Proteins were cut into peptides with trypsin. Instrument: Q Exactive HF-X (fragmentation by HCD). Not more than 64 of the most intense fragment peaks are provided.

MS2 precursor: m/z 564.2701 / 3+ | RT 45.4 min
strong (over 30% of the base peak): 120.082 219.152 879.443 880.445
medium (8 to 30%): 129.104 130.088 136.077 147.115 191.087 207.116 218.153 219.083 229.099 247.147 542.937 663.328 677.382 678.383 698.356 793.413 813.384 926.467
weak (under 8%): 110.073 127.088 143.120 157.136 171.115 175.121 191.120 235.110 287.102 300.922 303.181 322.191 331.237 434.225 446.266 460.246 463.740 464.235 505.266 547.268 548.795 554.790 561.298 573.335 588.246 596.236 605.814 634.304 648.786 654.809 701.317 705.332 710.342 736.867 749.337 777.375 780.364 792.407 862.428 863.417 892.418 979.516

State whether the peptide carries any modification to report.
Yes, oxidation on M1.

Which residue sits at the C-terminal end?
Lysine (K)

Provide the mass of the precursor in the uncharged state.
Using (m/z − 1.00728) × 3, the mass is 1689.788 Da.

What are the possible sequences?
M(ox)AFDNGILDHDDLAK, 99%

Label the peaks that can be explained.
110.073	Imm-H
120.082	Imm-F
129.104	y1-H2O
130.088	y1-NH3
147.115	y1
191.087	a2
218.153	y2
219.083	b2
287.102	int. DNG
331.237	y3
446.266	y4
463.740	y8²⁺
542.937	prec-CH4SO³⁺
548.795	y10²⁺
561.298	y5
588.246	b6-CH4SO
605.814	y11²⁺
654.809	y12-NH3²⁺
663.328	y12²⁺
698.356	y6
736.867	y13²⁺
813.384	y7
926.467	y8